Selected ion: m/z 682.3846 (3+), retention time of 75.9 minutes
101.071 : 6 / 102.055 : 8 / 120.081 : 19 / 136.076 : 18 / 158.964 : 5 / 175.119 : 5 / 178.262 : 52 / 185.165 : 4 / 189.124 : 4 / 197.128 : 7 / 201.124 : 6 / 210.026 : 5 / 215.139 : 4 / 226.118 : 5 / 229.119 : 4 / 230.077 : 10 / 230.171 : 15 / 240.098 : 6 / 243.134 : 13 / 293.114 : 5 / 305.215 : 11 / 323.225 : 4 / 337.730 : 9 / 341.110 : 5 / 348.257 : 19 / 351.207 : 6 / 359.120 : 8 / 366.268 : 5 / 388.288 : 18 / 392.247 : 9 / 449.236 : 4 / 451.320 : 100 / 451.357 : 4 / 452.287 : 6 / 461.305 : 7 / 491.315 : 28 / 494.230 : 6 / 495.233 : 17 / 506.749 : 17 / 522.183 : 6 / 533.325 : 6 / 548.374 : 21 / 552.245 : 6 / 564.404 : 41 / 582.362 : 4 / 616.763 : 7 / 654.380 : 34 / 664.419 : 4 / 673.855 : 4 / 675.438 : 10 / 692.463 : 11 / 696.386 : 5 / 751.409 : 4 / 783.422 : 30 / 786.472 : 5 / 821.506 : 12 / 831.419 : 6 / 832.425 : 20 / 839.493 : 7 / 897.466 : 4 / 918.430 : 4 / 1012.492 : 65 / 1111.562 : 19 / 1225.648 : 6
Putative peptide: [TMTpro]-SVYENDVLEQLK[TMTpro] - very high, 99%
Molecular formula: C79[13C]14H151N17[15N]4O29; Calculated mass: 2044.1338 Da; Share of listed intensity explained: 56%; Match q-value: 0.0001; Protein match: Regulation of nuclear pre-mRNA domain-containing protein 1A (Rprd1a, Q8VDS4); Protein's organism: Mus musculus; Residues whose order the peaks leave open: none
Annotated peaks: Imm-Q (101.071) | Imm-E (102.055) | Imm-Y (136.076) | LE-CO internal (215.139) | ND internal (230.077) | LE internal (243.134) | YE internal (293.114) | intact tag (305.215) | END-H2O internal (341.110) | END internal (359.120) | b1 (392.247) | y1 (451.320) | b2 (491.315) | YEND internal (522.183) | y2 (564.404) | b3 (654.380) | y3-NH3 (675.438) | y3 (692.463) | y9 2+ (696.386) | b4 (783.422) | y4 (821.506) | b5 (897.466) | b6 (1012.492) | b7 (1111.562)

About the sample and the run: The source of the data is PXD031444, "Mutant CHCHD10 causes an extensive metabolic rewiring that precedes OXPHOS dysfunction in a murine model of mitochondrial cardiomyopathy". Species: Mus musculus. Recorded for this sample: material: heart. Digestion protease: trypsin. The measurements used Orbitrap Fusion Lumos as the mass spectrometer and HCD for fragmentation.